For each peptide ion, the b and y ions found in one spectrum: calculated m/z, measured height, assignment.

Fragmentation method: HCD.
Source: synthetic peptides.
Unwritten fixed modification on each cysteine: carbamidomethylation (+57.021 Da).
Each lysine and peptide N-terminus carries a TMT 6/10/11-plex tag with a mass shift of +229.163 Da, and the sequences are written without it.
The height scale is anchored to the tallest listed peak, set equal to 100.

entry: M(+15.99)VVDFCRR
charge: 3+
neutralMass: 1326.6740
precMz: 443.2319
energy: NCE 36
mz: [166.114,175.119,246.129,319.663,377.206,426.711,476.245,491.251,638.319,690.369,753.346,951.483]
intensity: [1,16,2,100,6,2,8,2,2,2,1,2]
assignment: ["y2++","y1+","y3++","y4++","b1+","y6++","y7++","y3+","y4+","b4+","y5+","y7+"]

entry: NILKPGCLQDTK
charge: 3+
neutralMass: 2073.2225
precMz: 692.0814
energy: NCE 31
mz: [344.213,376.276,457.297,464.323,477.323,570.381,592.350,621.376,677.918,720.409,752.932,799.460,809.474,1147.598]
intensity: [20,20,20,100,60,20,20,20,20,20,20,80,40,80]
assignment: ["b1+","y1+","b2+","b4++","y2+","b3+","y3+","b7++","b8++","y4+","y9++","b10++","y10++","y8+"]

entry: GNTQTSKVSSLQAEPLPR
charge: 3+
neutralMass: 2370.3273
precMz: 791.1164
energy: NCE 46
mz: [175.119,272.172,287.192,385.256,401.235,482.309,502.282,588.343,611.351,630.341,637.877,681.393,682.388,724.909,731.389,781.451,810.447,818.421,845.480,880.999,923.531,945.520,1010.563,1097.595,1196.663]
intensity: [28,41,21,5,21,100,20,21,5,23,8,12,8,24,12,10,5,11,15,4,5,4,5,11,6]
assignment: ["y1+","y2+","b1+","y3+","b2+","y4+","b3+","b7++","y5+","b4+","b8++","b9++","y6+","b10++","b5+","b11++","y7+","b6+","b12++","b13++","y8+","b14++","y9+","y10+","y11+"]

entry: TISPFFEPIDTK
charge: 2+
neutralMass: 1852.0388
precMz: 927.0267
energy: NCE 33
mz: [331.218,376.276,444.302,477.323,531.334,592.350,661.863,705.434,775.455,802.487,922.524,931.530,1051.566,1078.598,1148.619,1225.667,1261.703,1322.719,1376.730,1409.751,1477.778,1522.835]
intensity: [45,17,49,100,72,21,3,2,15,75,17,13,35,10,3,3,4,31,21,16,1,5]
assignment: ["b1+","y1+","b2+","y2+","b3+","y3+","y9++","y4+","b5+","y5+","b6+","y6+","b7+","y7+","b8+","y8+","b9+","y9+","b10+","y10+","b11+","y11+"]

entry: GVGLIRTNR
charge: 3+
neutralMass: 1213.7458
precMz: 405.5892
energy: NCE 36
mz: [175.119,287.192,289.162,330.201,386.260,390.210,413.279,415.254,443.282,463.803,464.788,520.824,556.366,669.450,829.500]
intensity: [29,13,6,3,18,28,6,4,100,2,6,11,58,7,3]
assignment: ["y1+","b1+","y2+","y5++","b2+","y3+","b6++","y7++","b3+","b7++","y8++","b8++","b4+","b5+","y7+"]

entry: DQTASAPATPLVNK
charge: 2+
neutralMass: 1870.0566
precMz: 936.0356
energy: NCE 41
mz: [345.197,376.276,473.256,490.319,570.353,574.303,589.387,645.341,702.471,732.373,799.524,803.410,900.462,900.572,971.500,1068.661,1072.547,1139.699,1226.731]
intensity: [100,47,59,63,2,66,35,70,5,98,51,62,4,4,13,12,8,2,1]
assignment: ["b1+","y1+","b2+","y2+","y9++","b3+","y3+","b4+","y4+","b5+","y5+","b6+","b7+","y6+","b8+","y8+","b9+","y9+","y10+"]

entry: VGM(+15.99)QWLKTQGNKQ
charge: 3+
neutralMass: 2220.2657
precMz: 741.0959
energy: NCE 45
mz: [147.076,329.239,386.260,504.334,533.295,618.377,631.385,659.391,661.354,675.399,687.927,780.967,803.457,859.477,904.505,1261.763,1374.847]
intensity: [7,89,100,37,8,21,14,12,8,68,10,10,39,4,50,8,5]
assignment: ["y1+","b1+","b2+","y2+","b3+","y3+","y7++","b7++","b4+","y4+","y8++","y9++","y5+","b11++","y6+","y7+","y8+"]

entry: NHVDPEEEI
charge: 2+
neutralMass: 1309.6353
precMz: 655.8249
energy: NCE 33
mz: [132.102,261.145,344.213,348.187,390.187,396.714,461.235,481.272,525.756,580.340,590.278,616.282,695.367,731.309,792.420,921.463,1050.505,1179.548]
intensity: [7,2,4,32,2,8,39,20,50,29,37,15,100,2,1,11,8,3]
assignment: ["y1+","y2+","b1+","b4++","y3+","b5++","b6++","b2+","b7++","b3+","b8++","y5+","b4+","y6+","b5+","b6+","b7+","b8+"]

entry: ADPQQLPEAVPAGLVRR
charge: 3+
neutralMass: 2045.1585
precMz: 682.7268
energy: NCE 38
mz: [175.119,300.701,301.207,331.220,384.746,416.234,430.288,434.280,469.798,513.287,582.846,600.394,639.388,641.346,671.431,703.417,768.484,769.404,815.973,867.552,882.488,936.531,938.589,1067.632,1108.584,1164.685,1179.621]
intensity: [20,1,7,1,51,100,1,6,12,6,26,4,5,39,4,2,47,52,58,5,37,3,4,3,3,16,4]
assignment: ["y1+","y5++","b1+","y2+","y7++","b2+","y3+","y8++","y9++","b3+","y11++","y5+","y12++","b4+","y6+","y13++","y7+","b5+","y15++","y8+","b6+","b16++","y9+","y10+","b8+","y11+","b9+"]

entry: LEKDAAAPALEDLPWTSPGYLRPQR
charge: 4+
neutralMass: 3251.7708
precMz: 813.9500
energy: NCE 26
mz: [175.119,343.254,400.230,415.281,472.297,472.794,493.780,508.313,537.296,543.832,579.350,587.820,627.877,663.395,699.369,719.937,729.386,784.458,785.928,841.972,843.442,898.514,907.963,927.834,951.857,964.505,970.849,986.553,1000.023,1026.894,1040.080,1048.550,1084.068,1119.587,1155.105,1157.693,1212.619]
intensity: [5,2,5,3,6,49,3,11,2,15,52,2,2,8,8,7,16,10,100,94,8,24,4,3,5,3,3,2,2,4,2,23,4,5,19,6,1]
assignment: ["y1+","b1+","y3+","b3++","b2+","b4++","y8++","b5++","y9++","b6++","b7++","y10++","b8++","b9++","y18+++","b10++","y12++","b11++","y13++","b12++","y14++","b13++","y15++","y23+++","b22+++","y16++","y24+++","y8+","y17++","b24+++","b15++","y18++","y19++","y20++","y21++","b7+","y22++"]

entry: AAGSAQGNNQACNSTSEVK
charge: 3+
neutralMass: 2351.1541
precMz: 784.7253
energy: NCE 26
mz: [301.207,372.244,376.276,429.266,475.344,516.298,587.335,604.387,691.419,715.394,772.415,792.466,879.498,886.458,993.541,1000.501,1128.560,1153.572,1199.597,1224.609,1359.627]
intensity: [11,11,100,10,49,32,60,31,66,74,23,47,36,40,36,26,30,37,29,28,8]
assignment: ["b1+","b2+","y1+","b3+","y2+","b4+","b5+","y3+","y4+","b6+","b7+","y5+","y6+","b8+","y7+","b9+","b10+","y8+","b11+","y9+","b12+"]

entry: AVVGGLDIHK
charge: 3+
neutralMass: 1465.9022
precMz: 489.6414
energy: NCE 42
mz: [257.171,301.207,313.713,371.226,376.276,400.276,499.344,513.335,556.366,613.387,626.419,726.471,741.446,841.498,954.582,968.573]
intensity: [85,35,5,1,100,59,24,49,19,43,6,6,4,34,1,1]
assignment: ["y2++","b1+","y3++","y4++","y1+","b2+","b3+","y2+","b4+","b5+","y3+","b6+","y4+","b7+","b8+","y7+"]